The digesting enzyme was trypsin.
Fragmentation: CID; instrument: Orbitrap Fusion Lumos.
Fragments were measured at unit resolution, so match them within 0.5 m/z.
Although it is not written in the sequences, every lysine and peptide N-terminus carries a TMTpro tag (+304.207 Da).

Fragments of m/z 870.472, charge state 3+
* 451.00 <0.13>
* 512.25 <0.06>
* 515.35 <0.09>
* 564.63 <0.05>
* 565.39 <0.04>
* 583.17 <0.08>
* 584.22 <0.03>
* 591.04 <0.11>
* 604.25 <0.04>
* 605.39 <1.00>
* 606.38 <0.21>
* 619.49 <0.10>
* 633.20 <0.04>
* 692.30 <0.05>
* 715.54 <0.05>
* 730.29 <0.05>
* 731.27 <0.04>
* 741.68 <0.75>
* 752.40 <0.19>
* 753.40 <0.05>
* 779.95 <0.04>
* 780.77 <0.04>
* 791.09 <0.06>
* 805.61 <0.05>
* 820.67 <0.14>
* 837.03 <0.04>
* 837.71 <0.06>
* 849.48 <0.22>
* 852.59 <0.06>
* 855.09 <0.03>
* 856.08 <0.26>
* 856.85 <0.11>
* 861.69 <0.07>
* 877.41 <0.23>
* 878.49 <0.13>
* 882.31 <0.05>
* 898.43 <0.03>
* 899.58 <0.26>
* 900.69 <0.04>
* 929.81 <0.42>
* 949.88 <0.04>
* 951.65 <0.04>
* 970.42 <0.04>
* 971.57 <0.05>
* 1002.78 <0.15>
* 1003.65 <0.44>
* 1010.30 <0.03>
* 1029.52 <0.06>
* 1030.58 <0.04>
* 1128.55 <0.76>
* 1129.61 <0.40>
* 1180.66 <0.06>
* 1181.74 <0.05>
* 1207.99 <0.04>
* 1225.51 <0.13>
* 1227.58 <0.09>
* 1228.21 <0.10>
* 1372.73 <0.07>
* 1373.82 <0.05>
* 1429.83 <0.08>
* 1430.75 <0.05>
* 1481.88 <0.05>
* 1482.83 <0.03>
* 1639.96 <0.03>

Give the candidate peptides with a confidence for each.
LSYDVM(ox)VPFGPLAFM(ox)PGK [high, 99%]

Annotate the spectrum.
515.35 [b6++]; 591.04 [y8++]; 605.39 [y3]; 606.38 [y3 13C]; 619.49 [y9++]; 715.54 [b10++]; 741.68 [y11++]; 752.40 [y4]; 753.40 [y4 13C]; 791.09 [y12++]; 820.67 [b12++]; 856.08 [b13++]; 899.58 [y5]; 900.69 [y5 13C]; 929.81 [b14++]; 970.42 [y6]; 971.57 [y15++]; 1002.78 [b15++]; 1029.52 [b6]; 1030.58 [b6 13C]; 1128.55 [b7]; 1129.61 [b7 13C]; 1180.66 [y8]; 1181.74 [y8 13C]; 1225.51 [b8]; 1372.73 [b9]; 1373.82 [b9 13C]; 1429.83 [b10]; 1430.75 [b10 13C]; 1481.88 [y11]; 1482.83 [y11 13C]; 1639.96 [b12]